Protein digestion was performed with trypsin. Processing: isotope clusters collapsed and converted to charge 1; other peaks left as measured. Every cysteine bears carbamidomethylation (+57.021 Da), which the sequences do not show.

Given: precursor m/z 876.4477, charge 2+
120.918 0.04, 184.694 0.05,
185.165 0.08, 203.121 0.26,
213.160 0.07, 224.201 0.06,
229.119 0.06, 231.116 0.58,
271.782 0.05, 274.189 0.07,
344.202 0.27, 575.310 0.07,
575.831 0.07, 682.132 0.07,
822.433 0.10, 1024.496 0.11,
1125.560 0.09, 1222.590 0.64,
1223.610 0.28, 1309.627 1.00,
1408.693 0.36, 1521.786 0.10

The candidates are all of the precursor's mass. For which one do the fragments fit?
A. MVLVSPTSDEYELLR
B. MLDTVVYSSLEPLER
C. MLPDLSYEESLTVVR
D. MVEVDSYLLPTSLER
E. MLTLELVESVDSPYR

A
b and y ions matched to peaks: 9 for A, 0 for B, 1 for C, 2 for D and 0 for E.

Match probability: 0.99
Fragment ions: int VL-CO at 185.165, a2 at 203.121, int VL at 213.160, b2 at 231.116, b3 at 344.202, y6 at 822.433, y8 at 1024.496, y9 at 1125.560, b11 at 1222.590, y11 at 1309.627, y12 at 1408.693, y13 at 1521.786